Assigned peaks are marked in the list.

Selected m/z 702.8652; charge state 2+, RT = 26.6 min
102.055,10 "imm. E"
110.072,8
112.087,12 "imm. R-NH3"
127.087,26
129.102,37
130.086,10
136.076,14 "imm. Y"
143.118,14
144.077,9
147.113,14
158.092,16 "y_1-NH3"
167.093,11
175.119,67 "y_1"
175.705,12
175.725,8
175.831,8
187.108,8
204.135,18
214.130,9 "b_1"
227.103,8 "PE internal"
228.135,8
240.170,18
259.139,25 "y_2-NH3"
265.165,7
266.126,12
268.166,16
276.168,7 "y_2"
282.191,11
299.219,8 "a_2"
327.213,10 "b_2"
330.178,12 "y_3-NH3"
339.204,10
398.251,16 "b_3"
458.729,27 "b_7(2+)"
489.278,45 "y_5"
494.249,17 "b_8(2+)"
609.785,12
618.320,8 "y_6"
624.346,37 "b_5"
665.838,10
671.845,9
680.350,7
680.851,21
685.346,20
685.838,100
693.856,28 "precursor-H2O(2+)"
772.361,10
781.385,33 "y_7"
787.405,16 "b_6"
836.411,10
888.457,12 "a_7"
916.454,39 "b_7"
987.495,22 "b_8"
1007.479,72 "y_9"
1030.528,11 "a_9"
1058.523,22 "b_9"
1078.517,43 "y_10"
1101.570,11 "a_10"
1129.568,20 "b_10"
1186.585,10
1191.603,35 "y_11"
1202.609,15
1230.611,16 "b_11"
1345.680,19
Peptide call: (+57.02)-RLAPEYEAAATR
Estimated confidence: 0.85
Not ruled out: another sequence or form - 0.15
Modified residues: carbamidomethylation on the N-terminus; Theoretical neutral mass: 1403.7157 Da; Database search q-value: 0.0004; Species: Equus caballus; Measured neutral mass: 1403.716 Da; Stretches of unproven order: P4-E5

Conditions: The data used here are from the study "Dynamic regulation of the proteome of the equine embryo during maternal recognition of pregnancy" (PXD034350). The specimen is from Equus caballus. The sample: material: embryo (conceptus). Proteins were subjected to digestion with trypsin. Mass spectrometer: Q Exactive HF. Fragmentation method: HCD.